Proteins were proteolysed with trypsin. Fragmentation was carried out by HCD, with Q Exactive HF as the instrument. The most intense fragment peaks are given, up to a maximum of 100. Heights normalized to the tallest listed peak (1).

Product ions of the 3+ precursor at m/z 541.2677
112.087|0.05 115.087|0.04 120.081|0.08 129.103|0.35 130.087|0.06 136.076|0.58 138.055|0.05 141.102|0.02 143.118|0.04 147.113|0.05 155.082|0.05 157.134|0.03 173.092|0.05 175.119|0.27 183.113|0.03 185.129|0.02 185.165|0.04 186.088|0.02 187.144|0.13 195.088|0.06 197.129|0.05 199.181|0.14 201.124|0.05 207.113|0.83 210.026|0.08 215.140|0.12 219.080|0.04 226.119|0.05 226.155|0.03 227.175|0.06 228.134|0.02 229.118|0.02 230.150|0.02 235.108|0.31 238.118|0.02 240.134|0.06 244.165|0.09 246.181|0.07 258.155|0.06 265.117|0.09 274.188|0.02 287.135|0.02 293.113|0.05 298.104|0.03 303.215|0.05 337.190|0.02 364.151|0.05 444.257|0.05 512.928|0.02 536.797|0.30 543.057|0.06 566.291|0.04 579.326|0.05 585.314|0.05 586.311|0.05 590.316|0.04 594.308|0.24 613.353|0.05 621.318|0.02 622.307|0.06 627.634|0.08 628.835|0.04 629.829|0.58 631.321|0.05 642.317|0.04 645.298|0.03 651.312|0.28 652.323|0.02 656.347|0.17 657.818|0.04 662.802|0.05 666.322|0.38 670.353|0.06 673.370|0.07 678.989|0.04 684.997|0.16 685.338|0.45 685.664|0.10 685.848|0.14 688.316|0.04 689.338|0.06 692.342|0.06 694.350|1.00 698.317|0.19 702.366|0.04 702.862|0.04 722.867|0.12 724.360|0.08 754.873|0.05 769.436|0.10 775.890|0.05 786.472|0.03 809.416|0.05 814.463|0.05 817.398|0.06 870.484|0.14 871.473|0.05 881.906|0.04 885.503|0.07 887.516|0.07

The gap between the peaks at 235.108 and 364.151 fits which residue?
That is a gap of 129.043, so it matches glutamate (E) (residue mass 129.043).

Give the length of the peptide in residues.
The peptide is 15 residues long.

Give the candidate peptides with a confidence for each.
  AYEADGQTLAAARER (99%)

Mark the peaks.
imm R-NH3 (112.087), imm Y (136.076), int(LA-CO) (157.134), y1 (175.119), int(LA) (185.129), int(GQ) (186.088), int(TL-CO) (187.144), int(TL-H2O) (197.129), a2 (207.113), int(TL) (215.140), b2 (235.108), int(YE-CO) (265.117), y2-NH3 (287.135), int(YE) (293.113), y6++ (337.190), b3 (364.151), y8++ (444.257), y10++ (536.797), y5-NH3 (585.314), y11++ (594.308), y12-NH3++ (621.318), y12++ (629.829), b13-NH3++ (651.312), y6-NH3 (656.347), y6 (673.370), y13-H2O++ (685.338), y13++ (694.350), y7-NH3 (769.436), y14++ (775.890), y8-NH3 (870.484), y8 (887.516)

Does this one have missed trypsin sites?
The chain stayed uncut after R13, which makes 1.

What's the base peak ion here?
The m/z 694.350 peak is y13++, meaning the last 13 residues (EADGQTLAAARER), charge 2+.